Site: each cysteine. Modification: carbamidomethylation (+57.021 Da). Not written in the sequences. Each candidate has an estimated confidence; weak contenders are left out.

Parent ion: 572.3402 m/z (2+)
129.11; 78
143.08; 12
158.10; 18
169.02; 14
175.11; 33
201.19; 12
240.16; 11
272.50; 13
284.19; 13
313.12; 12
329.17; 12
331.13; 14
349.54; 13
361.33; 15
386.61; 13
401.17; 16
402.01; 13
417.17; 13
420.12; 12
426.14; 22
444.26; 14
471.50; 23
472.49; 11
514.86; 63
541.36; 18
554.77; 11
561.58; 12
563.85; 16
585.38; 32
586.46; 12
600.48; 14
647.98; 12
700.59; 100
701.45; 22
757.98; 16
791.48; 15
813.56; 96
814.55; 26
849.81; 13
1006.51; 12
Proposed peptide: DSKIDLALLR, 0.99
Elemental formula: C50H90N14O16
Precursor mass error: -0.1 ppm
Measured neutral mass: 1142.666 Da
Identified fragments: y1-NH3 = 158.10; y1 or a2 = 175.11; b3-H2O = 313.12; b3 = 331.13; y3 = 401.17; b4-H2O = 426.14; b4 = 444.26; y8++ = 471.50; y9++ = 514.86; y5 = 585.38; y5 isotope = 586.46; y6 = 700.59; y6 isotope = 701.45; y7 = 813.56; y7 isotope = 814.55

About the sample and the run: This sample is of Methylorubrum extorquens PA1 origin. Recorded for this sample: strain: PA1; material: bacterial cells. Cleavage enzyme: trypsin. The instrument was Orbitrap Fusion, and the fragmentation method was HCD. Fragment tolerance: 0.5 m/z.